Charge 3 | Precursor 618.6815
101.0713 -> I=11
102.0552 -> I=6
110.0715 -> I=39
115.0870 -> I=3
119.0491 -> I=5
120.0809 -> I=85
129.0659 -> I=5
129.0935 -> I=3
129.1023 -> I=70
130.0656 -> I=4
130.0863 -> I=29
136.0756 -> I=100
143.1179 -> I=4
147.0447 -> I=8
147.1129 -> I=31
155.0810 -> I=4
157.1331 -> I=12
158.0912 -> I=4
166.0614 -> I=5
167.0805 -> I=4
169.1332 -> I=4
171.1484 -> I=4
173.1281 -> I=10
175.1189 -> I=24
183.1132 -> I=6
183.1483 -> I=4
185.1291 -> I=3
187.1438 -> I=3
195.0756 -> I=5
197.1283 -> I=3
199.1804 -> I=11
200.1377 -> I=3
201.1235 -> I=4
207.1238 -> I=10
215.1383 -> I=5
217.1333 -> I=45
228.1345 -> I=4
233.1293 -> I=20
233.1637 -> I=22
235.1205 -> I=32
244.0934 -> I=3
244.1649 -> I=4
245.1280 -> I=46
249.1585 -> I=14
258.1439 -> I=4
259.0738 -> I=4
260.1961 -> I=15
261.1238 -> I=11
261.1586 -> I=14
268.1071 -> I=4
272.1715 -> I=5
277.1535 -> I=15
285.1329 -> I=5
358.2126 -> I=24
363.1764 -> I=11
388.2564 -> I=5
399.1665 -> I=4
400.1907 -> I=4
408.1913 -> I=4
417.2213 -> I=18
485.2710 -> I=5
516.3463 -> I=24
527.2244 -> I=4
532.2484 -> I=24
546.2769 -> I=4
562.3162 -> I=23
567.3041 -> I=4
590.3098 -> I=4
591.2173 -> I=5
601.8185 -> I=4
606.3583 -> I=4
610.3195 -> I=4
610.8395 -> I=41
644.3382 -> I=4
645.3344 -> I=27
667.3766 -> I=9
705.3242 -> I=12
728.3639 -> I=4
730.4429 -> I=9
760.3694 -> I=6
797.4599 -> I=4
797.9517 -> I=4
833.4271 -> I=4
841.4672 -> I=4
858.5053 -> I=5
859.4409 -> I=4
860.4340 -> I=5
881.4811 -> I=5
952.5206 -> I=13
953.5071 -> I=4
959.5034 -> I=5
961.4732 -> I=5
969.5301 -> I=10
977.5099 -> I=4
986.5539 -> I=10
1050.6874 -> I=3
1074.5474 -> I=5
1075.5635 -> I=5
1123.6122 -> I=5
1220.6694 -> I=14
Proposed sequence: YPFILPHQQVDKGAIK
Assignment confidence: secure
Could also be: -
PTMs: none
Formula: C88H136N22O22
Calculated mass: 1853.0200 Da
Share of listed intensity explained: 68%
Bond coverage: 12 of 15
Measured neutral mass: 1853.023 Da
Order not fixed by the main ion series: Y1-P2, V10-D11, G13-A14
Fragment ions: 101.07 (Imm-Q) | 110.07 (Imm-H) | 120.08 (Imm-F) | 129.07 (internal GA) | 129.10 (y1-H2O) | 130.09 (y1-NH3) | 136.08 (Imm-Y) | 147.11 (y1) | 157.13 (internal AI-CO) | 185.13 (internal AI) | 200.14 (internal QV-CO) | 207.12 (internal PH-CO) | 217.13 (internal PF-CO) | 228.13 (internal QV) | 233.13 (a2) | 233.16 (internal FI-CO) | 235.12 (internal PH) | 245.13 (internal PF) | 260.20 (y2) | 261.12 (b2) | 261.16 (internal FI) | 358.21 (internal PFI) | 363.18 (internal PHQ) | 388.26 (y4) | 408.19 (b3) | 485.27 (y9-NH3++) | 516.35 (y5) | 562.32 (y10++) | 610.84 (y11++) | 667.38 (y12++) | 730.44 (y7) | 797.46 (y14++) | 841.47 (y8-NH3) | 858.51 (y8) | 969.53 (y9-NH3) | 986.55 (y9) | 1123.61 (y10) | 1220.67 (y11)

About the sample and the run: The origin of the sample is Homo sapiens. Cells stimulated with interleukin 1-beta, fractionated into cytoplasmic protein fraction, digested for bottom-up proteomics; data-dependent acquisition on a Q Exactive orbitrap, MaxQuant label-free quantification. Sample conditions: material: primary fibroblasts; treatment: interleukin 1-beta; extract: cytoplasmic fraction; method: Q Exactive, data-dependent, label-free. The digesting enzyme was trypsin. Note that fragmentation was by HCD.